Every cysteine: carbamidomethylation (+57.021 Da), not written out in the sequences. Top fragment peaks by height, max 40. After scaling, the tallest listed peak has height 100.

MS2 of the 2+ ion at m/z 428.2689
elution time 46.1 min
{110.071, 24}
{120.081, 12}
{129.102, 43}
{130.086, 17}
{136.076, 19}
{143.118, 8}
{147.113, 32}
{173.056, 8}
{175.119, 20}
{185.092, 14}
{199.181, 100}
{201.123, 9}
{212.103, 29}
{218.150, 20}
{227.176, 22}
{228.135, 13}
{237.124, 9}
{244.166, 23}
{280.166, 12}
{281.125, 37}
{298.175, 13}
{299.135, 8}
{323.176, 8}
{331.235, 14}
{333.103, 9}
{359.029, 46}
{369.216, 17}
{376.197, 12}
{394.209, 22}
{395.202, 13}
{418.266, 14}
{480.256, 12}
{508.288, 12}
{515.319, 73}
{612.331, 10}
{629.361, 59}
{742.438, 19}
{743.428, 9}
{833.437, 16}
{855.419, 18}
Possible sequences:
1) IINPSIAK, 99%
Modifications: none
Formula: C39H70N10O11
Calculated mass: 854.5226 Da
Precursor error: +0.8 ppm
Share of listed intensity explained: 64%
Bond coverage: 6 of 7
From protein: Enoyl-CoA hydratase (g.4413, A0A1B6G1V9)
Observed mass: 854.523 Da
Residues whose order the peaks leave open: none
Interpreted peaks:
147.113: y(1)+
218.150: y(2)+
331.235: y(3)+
418.266: y(4)+
515.319: y(5)+
629.361: y(6)+
227.176: b(2)+
129.102: y(1)-H2O+
130.086: y(1)-NH3+
201.123: y(2)-NH3+
612.331: y(6)-NH3+
199.181: a(2)+
185.092: internal-PS
212.103: internal-NP
228.135: internal-IN
280.166: internal-PSI-H2O
281.125: internal-NPS-H2O
298.175: internal-PSI
299.135: internal-NPS
369.216: internal-PSIA

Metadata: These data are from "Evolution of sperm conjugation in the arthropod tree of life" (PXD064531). Experimental condition: organism: Cuerna striata; material: spermatostyles (pooled from several males); extract: SDS-PAGE gel slice, in-gel tryptic digest; fraction: gel slice 4. Peptides were produced with trypsin as the protease. Mass spectrometer used: Orbitrap Fusion Lumos.